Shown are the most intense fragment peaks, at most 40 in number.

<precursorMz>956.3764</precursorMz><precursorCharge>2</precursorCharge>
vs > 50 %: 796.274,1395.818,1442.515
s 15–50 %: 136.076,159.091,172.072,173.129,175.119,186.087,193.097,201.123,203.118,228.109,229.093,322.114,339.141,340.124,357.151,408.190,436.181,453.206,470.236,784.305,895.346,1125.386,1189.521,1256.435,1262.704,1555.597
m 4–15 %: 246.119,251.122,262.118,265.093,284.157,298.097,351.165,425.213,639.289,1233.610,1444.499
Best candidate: GNGQIWMDDVHC(+57.02)MGYE
Certainty: 99%
PTMs: carbamidomethylation on C12
Formula: C80H114N22O27S3
Mass error: -0.2 ppm
Share of listed intensity explained: 59%
Bonds covered: 8 of 15
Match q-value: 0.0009
Residues the ladder does not order: G1-N2, H11-E16
Fragment assignments:
y(6)+ 796.274
y(7)+ 895.346
y(9)+ 1125.386
y(10)+ 1256.435
y(11)+ 1442.515
y(12)+ 1555.597
b(2)+ 172.072
b(3)+ 229.093
b(4)+ 357.151
b(5)+ 470.236
b(4)-H2O+ 339.141
b(4)-NH3+ 340.124
b(5)-NH3+ 453.206
b(6)-NH3+ 639.289
int. GQ 186.087
int. HC(+57.02) 298.097
imm Y 136.076
imm W 159.091

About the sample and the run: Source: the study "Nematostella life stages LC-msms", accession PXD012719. This one is from Nematostella vectensis. The study compares proteomes, especially toxin abundances, across life stages of the sea anemone Nematostella vectensis. Unfertilized eggs (4 replicates) were re-run separately from other stages to avoid carry-over of abundant adult toxins, and one adult female sample was re-run for comparability with the earlier dataset. The sample was digested using trypsin. Run on Q Exactive. Peaks come from MaxQuant's processed lists, in which most multiply charged fragments are given as 1+.